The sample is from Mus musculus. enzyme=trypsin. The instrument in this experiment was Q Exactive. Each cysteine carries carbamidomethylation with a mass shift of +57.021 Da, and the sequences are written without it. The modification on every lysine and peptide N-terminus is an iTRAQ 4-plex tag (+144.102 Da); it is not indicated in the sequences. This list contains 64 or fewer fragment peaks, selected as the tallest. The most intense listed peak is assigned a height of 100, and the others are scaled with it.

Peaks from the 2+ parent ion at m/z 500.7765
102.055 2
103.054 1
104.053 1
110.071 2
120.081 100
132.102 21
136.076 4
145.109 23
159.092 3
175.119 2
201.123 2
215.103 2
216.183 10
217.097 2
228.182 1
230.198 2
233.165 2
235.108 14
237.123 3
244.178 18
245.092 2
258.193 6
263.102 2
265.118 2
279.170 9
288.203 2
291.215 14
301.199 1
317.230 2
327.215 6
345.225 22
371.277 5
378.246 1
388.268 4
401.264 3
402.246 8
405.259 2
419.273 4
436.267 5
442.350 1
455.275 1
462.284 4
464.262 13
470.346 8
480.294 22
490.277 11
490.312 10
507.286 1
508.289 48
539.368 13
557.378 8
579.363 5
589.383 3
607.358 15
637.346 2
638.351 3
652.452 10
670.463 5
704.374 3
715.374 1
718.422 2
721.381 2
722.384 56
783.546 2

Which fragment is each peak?
y1 +L = 132.102, y2 +F = 279.170, b1 +V = 244.178, b2 +T = 345.225, b3 +Y = 508.289, b4 +V = 607.358, b5 +D = 722.384, b2-18 = 327.215, b3-18 = 490.277, b5-18 = 704.374, a1 = 216.183, a2 = 317.230, a3 = 480.294, a4 = 579.363, int VD = 215.103, int DF-28 = 235.108, int TY-28 = 237.123, int DF = 263.102, int TY = 265.118, imm(F) = 120.081, imm(Y) = 136.076, cleaved tag = 145.109

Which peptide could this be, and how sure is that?
VTYVDFL (prob. 0.98)

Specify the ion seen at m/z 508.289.
m/z 508.289 corresponds to b3, i.e. the first 3 residues (VTY), charge 1+.

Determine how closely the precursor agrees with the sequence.
The theoretical m/z is 500.7772, which gives an error of -1.4 ppm.